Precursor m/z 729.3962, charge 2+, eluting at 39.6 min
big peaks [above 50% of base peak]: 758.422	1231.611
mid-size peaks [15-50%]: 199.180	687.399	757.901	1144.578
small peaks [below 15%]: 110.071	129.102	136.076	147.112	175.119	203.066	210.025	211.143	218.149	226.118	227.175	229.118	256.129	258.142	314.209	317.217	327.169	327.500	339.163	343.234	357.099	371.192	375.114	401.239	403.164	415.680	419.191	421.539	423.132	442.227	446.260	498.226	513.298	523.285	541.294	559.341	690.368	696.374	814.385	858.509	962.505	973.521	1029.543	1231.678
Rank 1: LISDGDVAGAIEVAK
Confidence: very high, 99%
Share of listed intensity explained: 50%
Cleavages seen: 9 of 14
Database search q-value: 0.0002
Observed mass: 1456.778 Da
Peak annotations: 1231.611 is y13, 687.399 is y7, 1144.578 is y12, 199.180 is a2, 1029.543 is y11, 446.260 is y4, 227.175 is b2, 375.114 is int(SDGD), 559.341 is y5, 129.102 is y1-18, 371.192 is int(GAIE), 317.217 is y3, 147.112 is y1, 229.118 is int(EV), 218.149 is y2, 314.209 is b3, 203.066 is int(SD)

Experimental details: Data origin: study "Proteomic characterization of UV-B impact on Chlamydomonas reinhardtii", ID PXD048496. Sample organism: Chlamydomonas reinhardtii. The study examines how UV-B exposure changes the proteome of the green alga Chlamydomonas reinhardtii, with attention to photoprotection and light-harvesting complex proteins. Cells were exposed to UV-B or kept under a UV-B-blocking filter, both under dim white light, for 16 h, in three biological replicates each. Sample details: material: cells, membrane-enriched pellet; treatment: UV-B; time: 16 h; medium: High Salt Medium. Protease for the digest: trypsin. Note that the instrument was Q Exactive HF.